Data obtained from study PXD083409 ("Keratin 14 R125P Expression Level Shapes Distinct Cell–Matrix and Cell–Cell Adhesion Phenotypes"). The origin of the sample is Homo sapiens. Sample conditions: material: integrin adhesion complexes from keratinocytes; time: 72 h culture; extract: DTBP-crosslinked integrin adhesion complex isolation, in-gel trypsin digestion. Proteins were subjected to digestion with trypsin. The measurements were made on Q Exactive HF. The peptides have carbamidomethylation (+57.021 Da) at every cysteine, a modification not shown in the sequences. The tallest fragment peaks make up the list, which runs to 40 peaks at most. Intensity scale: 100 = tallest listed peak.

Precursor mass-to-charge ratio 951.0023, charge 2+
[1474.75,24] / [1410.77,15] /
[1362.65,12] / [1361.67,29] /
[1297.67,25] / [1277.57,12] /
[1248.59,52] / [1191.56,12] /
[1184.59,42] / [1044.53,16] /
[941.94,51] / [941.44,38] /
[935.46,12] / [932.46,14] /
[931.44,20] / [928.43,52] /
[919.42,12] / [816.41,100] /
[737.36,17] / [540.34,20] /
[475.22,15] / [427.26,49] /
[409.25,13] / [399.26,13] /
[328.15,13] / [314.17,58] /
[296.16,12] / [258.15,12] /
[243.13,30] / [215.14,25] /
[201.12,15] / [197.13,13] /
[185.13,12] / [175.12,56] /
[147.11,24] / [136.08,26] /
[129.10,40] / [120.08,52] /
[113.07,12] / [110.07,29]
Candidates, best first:
#1 ELAILLGM[Oxidation]LDPAEKDEK | very high
Modifications: oxidation on M8
Intensity explained: 57%
Backbone bonds with an ion: 10 of 16
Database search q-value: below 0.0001
Protein match: Peroxiredoxin-6 (PRDX6, P30041)
Taxon: Homo sapiens
Precursor neutral mass: 1899.990 Da
Residues whose order the peaks leave open: E1-L2, P11-E16
Peak identities:
[1474.75,24] y13 / [1410.77,15] ? /
[1362.65,12] ? / [1361.67,29] y12 /
[1297.67,25] y12-CH4SO / [1277.57,12] ? /
[1248.59,52] y11 / [1191.56,12] y10 /
[1184.59,42] y11-CH4SO / [1044.53,16] y9 /
[941.94,51] ? / [941.44,38] ? /
[935.46,12] ? / [932.46,14] ? /
[931.44,20] y8 / [928.43,52] ? /
[919.42,12] ? / [816.41,100] y7 /
[737.36,17] ? / [540.34,20] b5 /
[475.22,15] ? / [427.26,49] b4 /
[409.25,13] b4-H2O / [399.26,13] a4 /
[328.15,13] ? / [314.17,58] b3 /
[296.16,12] b3-H2O / [258.15,12] y2-H2O /
[243.13,30] b2 / [215.14,25] a2 /
[201.12,15] ? / [197.13,13] ? /
[185.13,12] int(LA) / [175.12,56] ? /
[147.11,24] y1 / [136.08,26] ? /
[129.10,40] y1-H2O / [120.08,52] ? /
[113.07,12] ? / [110.07,29] ?